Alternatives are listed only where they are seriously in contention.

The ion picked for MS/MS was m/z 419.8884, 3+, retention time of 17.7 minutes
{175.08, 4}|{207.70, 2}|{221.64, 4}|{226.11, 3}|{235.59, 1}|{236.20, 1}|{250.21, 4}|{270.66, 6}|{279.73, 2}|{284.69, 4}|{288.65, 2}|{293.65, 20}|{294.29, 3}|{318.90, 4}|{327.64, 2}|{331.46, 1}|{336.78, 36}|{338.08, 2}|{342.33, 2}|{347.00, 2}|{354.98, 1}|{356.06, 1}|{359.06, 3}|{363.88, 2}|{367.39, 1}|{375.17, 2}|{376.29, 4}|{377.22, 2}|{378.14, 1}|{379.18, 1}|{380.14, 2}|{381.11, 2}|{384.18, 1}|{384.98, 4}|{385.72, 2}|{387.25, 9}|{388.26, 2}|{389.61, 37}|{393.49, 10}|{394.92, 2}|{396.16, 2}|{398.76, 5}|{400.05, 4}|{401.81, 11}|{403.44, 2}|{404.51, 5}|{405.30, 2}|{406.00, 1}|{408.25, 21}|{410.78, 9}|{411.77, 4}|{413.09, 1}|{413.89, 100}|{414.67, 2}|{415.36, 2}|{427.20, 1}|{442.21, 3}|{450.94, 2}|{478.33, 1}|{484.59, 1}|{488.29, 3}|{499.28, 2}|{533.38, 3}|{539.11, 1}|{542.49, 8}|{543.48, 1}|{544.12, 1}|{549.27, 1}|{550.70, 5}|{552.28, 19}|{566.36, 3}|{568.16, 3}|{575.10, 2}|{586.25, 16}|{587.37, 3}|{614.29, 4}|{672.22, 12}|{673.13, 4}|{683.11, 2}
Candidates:
#1 (+304.21)-HGSPSTPDR - 99%
Monoisotopic mass: 1256.6434 Da; Mass error: -0.0 ppm; Explained intensity: 46%; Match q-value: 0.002; From protein: E3 ubiquitin-protein ligase MIB2 (MIB2, Q96AX9); Species: Homo sapiens; Neutral mass: 1256.643 Da; Residues whose order the peaks leave open: P4-S5, P7-D8
Peak labels: {"175.08": "y1", "293.65": "b3 2+", "336.78": "y6 2+", "380.14": "y7 2+", "387.25": "y3", "388.26": "y3 iso1", "413.89": "p-H2O 3+", "442.21": "b1", "488.29": "y4", "586.25": "b3", "587.37": "b3 iso1", "672.22": "y6", "673.13": "y6 iso1"}

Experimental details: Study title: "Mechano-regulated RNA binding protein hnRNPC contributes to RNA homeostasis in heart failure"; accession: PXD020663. Organism(s): Homo sapiens. Cleavage enzyme: trypsin. The instrument in this experiment was Orbitrap Fusion Lumos; ions were fragmented by CID. MS2 resolution: low (0.5 m/z tolerance).